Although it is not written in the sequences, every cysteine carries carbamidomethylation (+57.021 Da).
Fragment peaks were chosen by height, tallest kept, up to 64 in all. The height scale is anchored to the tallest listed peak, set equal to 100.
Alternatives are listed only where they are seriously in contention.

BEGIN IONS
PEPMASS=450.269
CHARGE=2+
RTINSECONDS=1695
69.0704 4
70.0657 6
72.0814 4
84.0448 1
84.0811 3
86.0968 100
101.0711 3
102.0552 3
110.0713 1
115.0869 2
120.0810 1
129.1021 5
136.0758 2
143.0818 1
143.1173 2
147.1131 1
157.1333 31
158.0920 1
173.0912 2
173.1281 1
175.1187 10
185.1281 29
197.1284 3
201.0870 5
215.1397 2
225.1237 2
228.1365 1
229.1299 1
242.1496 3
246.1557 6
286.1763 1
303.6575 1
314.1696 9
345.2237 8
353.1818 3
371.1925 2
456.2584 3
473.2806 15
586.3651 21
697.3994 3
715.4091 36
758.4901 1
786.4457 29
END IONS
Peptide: IAELQVAR
ID confidence: very high, 99%
Mods: none; Calculated mass: 898.5236 Da; Explained intensity: 89%; Backbone bonds with an ion: 7 of 7; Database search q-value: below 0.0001
Ion assignments:
V immonium: 72.0814
E-H2O immonium: 84.0448
L/I immonium: 86.0968
Q immonium: 101.0711
E immonium: 102.0552
a2: 157.1333
y1-NH3: 158.0920
AE-CO internal: 173.0912
y1: 175.1187
b2: 185.1281
AE internal: 201.0870
y2-NH3: 229.1299
LQ internal: 242.1496
y2: 246.1557
a3: 286.1763
b3: 314.1696
y3: 345.2237
ELQ-H2O internal: 353.1818
ELQ internal: 371.1925
y4-NH3: 456.2584
y4: 473.2806
y5: 586.3651
y6-H2O: 697.3994
y6: 715.4091
y7: 786.4457

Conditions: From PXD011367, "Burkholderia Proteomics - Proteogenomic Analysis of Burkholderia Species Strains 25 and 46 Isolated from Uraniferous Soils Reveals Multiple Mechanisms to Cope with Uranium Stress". The biological source of the sample is Burkholderia sp. H5.7(2011). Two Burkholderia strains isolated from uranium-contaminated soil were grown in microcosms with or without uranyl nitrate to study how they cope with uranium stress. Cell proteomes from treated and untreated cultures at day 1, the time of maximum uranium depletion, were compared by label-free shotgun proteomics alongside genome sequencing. Recorded for this sample: strain: SRS-46; genome: SAMN08567954; material: cells; treatment: uranyl nitrate; dose: 1000 µM uranium; time: 1 day; medium: 4 M medium with 0.04% yeast extract. Proteins were subjected to digestion with trypsin. These spectra were measured on Q Exactive.